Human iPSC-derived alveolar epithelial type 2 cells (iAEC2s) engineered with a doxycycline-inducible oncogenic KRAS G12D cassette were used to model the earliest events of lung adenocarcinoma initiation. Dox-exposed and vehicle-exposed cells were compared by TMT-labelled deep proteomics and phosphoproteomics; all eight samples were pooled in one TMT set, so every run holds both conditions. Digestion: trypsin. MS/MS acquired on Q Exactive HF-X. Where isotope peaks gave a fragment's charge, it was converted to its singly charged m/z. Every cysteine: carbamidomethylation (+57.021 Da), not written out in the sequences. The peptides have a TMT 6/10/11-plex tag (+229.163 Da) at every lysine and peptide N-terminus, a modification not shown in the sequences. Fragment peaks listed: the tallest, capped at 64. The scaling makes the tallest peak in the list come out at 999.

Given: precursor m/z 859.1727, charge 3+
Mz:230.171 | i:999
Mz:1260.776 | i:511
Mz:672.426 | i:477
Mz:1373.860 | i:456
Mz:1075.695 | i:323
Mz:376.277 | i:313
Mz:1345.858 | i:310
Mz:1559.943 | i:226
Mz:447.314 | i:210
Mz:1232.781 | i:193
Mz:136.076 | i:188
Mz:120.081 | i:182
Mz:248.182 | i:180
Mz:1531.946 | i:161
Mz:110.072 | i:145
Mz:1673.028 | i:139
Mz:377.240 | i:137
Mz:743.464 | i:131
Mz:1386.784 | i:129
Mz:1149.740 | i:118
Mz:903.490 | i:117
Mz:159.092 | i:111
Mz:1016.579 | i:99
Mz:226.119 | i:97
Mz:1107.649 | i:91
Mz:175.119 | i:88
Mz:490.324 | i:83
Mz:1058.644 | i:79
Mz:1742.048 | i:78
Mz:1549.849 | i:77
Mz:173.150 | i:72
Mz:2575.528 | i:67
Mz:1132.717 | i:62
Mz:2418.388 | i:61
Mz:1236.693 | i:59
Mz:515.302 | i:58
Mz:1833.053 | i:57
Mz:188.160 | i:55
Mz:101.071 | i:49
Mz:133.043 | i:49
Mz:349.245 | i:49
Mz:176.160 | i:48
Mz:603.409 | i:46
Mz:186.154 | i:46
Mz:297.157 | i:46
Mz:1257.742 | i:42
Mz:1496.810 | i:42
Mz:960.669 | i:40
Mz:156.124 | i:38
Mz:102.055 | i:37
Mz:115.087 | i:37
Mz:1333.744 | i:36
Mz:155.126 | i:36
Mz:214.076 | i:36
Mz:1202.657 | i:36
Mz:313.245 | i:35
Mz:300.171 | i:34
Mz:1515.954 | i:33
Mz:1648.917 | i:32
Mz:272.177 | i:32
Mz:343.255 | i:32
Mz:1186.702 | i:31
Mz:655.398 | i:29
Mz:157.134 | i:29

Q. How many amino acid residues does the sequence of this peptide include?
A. Peptide length = 16 residues.

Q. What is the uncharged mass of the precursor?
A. Using (m/z − 1.00728) × 3, the mass is 2574.496 Da.

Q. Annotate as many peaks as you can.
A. 376.277: y(1) +K, 447.314: y(2) +A, 672.426: y(4) +PQ, 743.464: y(5) +A, 903.490: y(6) +C, 1016.579: y(7) +L, 1202.657: y(8) +W, 377.240: b(1) +F, 490.324: b(2) +L, 603.409: b(3) +L, 960.669: b(4) +K, 1075.695: b(5) +D, 1132.717: b(6) +G, 1260.776: b(7) +Q, 1373.860: b(8) +L, 1559.943: b(9) +W, 1673.028: b(10) +L, 1833.053: b(11) +C, 655.398: y(4)-NH3, 349.245: a(1), 1232.781: a(7), 1345.858: a(8), 1531.946: a(9), 2575.528: parent, 226.119: int(PQ), 272.177: int(LW-CO), 297.157: int(APQ), 300.171: int(LW), 101.071: immonium Q, 120.081: immonium F, 133.043: immonium C(cam), 159.092: immonium W, 230.171: intact tag

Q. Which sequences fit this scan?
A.
1) FLLKDGQLWLCAPQAK [very strong, 99%]

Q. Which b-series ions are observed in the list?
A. b1, b2, b3, b4, b5, b6, b7, b8, b9, b10 and b11.

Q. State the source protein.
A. Ubiquitin carboxyl-terminal hydrolase 9X (USP9X, Q93008), residues 663 to 678; number of other genes with the same peptide: 1.

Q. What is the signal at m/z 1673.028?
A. For m/z 1673.028, the assignment is b(10): the first 10 residues (FLLKDGQLWL), charge 1+.